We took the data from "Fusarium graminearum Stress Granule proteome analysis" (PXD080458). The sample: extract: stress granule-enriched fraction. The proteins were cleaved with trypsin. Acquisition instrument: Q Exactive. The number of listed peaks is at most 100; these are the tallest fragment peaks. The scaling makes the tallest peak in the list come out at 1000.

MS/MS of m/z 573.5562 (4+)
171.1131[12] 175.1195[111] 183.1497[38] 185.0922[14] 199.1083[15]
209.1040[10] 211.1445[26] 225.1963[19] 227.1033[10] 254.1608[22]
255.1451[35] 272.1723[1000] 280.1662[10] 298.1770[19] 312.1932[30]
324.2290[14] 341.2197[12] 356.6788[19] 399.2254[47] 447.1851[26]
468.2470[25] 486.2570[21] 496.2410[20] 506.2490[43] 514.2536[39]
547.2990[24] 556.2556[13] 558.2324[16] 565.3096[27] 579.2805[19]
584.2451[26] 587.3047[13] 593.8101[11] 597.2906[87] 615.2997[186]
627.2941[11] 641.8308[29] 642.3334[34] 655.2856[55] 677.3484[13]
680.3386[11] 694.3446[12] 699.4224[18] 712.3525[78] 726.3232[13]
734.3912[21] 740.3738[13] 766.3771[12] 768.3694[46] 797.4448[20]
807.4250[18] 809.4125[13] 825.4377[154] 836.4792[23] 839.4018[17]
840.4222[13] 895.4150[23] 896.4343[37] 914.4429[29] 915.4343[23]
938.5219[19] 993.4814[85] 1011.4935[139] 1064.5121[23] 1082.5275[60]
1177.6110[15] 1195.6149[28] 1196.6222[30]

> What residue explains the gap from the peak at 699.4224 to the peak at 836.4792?
The observed gap, 137.0568, agrees with the residue mass of histidine (H), 137.0589.

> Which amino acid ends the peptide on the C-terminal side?
R, that is, arginine.

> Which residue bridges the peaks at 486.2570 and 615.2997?
The residue matching the gap of 129.0427 is glutamate (E), residue mass 129.0426.

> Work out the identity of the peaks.
* 175.1195 = y_1
* 272.1723 = y_2
* 699.4224 = y_6
* 836.4792 = y_7
* 641.8308 = y_11^2
* 677.3484 = y_12^2
* 199.1083 = b_2
* 312.1932 = b_3
* 399.2254 = b_4
* 486.2570 = b_5
* 615.2997 = b_6
* 712.3525 = b_7
* 825.4377 = b_8
* 938.5219 = b_9
* 254.1608 = y_2-H2O
* 255.1451 = y_2-NH3
* 468.2470 = b_5-H2O
* 597.2906 = b_6-H2O
* 694.3446 = b_7-H2O
* 807.4250 = b_8-H2O
* 171.1131 = a_2
* 587.3047 = a_6
* 797.4448 = a_8
* 183.1497 = int(PI-CO)
* 185.0922 = int(PS)
* 209.1040 = int(HA)
* 211.1445 = int(PI)
* 227.1033 = int(EP)
* 280.1662 = int(PIS-H2O)
* 298.1770 = int(PIS)
* 324.2290 = int(PIL)
* 447.1851 = int(PSFD)
* 514.2536 = int(PISSE)
* 584.2451 = int(PSFDH)
* 655.2856 = int(PSFDHA)
* 642.3334 = y_11^2 isotope

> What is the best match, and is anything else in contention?
1. TPISSEPILAPSFDHALKDPR, firm, 98%

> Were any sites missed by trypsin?
Number missed: 1, directly after K18.

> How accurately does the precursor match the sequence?
Calculation gives m/z 573.5562, hence an error of 0.0 ppm.

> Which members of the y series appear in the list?
y1, y2, y6, y7, y11 and y12.

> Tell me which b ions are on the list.
b2, b3, b4, b5, b6, b7, b8 and b9.